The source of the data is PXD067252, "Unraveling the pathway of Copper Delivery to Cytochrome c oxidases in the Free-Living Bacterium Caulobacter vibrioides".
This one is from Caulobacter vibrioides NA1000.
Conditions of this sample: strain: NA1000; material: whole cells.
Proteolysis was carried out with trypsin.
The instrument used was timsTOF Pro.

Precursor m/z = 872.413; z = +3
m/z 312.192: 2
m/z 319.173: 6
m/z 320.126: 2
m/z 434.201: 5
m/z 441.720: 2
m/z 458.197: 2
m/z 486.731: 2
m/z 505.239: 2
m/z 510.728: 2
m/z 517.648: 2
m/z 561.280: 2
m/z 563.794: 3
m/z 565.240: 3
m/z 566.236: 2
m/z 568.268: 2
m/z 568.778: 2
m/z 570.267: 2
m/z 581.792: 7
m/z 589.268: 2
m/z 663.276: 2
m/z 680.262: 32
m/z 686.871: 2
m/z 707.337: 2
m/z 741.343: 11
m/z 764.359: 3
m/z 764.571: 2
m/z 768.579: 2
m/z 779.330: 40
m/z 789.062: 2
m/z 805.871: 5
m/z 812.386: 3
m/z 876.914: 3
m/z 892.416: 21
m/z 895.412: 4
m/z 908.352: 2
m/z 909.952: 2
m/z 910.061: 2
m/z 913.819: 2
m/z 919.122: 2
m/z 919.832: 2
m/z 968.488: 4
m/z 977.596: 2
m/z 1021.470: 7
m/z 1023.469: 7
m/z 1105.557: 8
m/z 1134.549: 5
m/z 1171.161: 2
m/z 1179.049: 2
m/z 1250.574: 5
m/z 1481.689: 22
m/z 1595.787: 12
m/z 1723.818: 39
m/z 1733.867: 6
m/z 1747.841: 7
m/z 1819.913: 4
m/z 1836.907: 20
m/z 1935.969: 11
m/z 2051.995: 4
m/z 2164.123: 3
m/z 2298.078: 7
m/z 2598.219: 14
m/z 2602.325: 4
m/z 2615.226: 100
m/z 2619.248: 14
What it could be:
#1 LPTEGEHVEIGGFDLEIVDMDGSR (99%)
Modified residues: none
Molecular formula: C112H175N29O41S
Bonds covered: 14 of 23
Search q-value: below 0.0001
From protein: Magnesium and cobalt efflux protein corC-like protein (CCNA_00369, A0A0H3C5Q3)
Protein positions: 396-419
Organism: Caulobacter vibrioides
Observed mass: 2614.217 Da
Peaks accounted for: 312.192 -> b3; 319.173 -> y3; 320.126 -> int. GFD; 434.201 -> y4; 565.240 -> y5; 581.792 -> b11(2+); 680.262 -> y6; 741.343 -> b14(2+); 764.359 -> b7; 779.330 -> y7; 812.386 -> y15(2+); 876.914 -> y16(2+); 892.416 -> y8; 909.952 -> b17-H2O(2+); 968.488 -> b18(2+); 1021.470 -> y9; 1105.557 -> b10; 1134.549 -> y10; 1481.689 -> b14; 1723.818 -> b16; 1836.907 -> b17; 1935.969 -> b18; 2615.226 -> parent